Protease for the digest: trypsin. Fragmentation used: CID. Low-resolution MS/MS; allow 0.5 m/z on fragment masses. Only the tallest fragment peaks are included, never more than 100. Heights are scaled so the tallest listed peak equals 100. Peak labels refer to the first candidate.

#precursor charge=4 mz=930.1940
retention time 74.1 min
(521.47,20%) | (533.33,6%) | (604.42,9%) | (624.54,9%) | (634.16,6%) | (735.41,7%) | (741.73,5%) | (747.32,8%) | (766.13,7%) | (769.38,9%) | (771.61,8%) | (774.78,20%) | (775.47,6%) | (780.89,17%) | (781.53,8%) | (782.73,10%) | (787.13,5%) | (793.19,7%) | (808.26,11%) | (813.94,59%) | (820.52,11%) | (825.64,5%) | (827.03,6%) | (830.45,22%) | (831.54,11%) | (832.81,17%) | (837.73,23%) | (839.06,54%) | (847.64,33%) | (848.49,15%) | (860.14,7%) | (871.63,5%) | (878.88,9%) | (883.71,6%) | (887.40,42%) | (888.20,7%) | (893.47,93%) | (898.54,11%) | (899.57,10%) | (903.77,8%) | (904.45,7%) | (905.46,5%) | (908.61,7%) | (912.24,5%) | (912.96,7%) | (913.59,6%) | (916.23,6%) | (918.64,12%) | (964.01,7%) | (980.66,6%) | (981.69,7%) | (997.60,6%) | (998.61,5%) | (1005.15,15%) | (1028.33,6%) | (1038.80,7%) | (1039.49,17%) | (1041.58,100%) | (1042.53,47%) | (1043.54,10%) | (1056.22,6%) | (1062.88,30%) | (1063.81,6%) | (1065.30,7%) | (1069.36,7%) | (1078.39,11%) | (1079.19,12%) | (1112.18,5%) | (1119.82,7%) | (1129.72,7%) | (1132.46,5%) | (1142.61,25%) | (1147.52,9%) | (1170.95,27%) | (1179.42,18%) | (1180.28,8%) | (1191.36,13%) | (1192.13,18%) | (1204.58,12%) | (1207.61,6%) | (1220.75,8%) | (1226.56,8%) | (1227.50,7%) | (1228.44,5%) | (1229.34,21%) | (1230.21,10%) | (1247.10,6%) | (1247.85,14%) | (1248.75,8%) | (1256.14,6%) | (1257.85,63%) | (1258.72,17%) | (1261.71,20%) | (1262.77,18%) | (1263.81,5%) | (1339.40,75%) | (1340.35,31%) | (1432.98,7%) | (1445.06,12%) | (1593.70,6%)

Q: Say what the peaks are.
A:
m/z 533.33: y5
m/z 604.42: y6
m/z 830.45: y8
m/z 1041.58: y10
m/z 521.47: y10^2
m/z 1204.58: y11
m/z 1261.71: y12
m/z 912.96: y17^2
m/z 878.88: y24^3
m/z 735.41: b12^2
m/z 1005.15: b17^2
m/z 1078.39: b18^2
m/z 1229.34: b21^2
m/z 1257.85: b22^2
m/z 839.06: b22^3
m/z 1339.40: b23^2
m/z 893.47: b23^3
m/z 1445.06: b25^2
m/z 1062.88: b28^3
m/z 1142.61: b31^3
m/z 1191.36: b32^3
m/z 831.54: y8 isotope
m/z 1042.53: y10 isotope
m/z 1262.77: y12 isotope

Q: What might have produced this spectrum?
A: GFTNWHIVEEQKDPDPDFTTVGYPNPEAPAAFK (confidence 99%)

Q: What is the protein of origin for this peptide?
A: Phosphoglucomutase (SAMN02745229_01555, A0A1M5YL40, Butyrivibrio fibrisolvens), residues 260 to 292.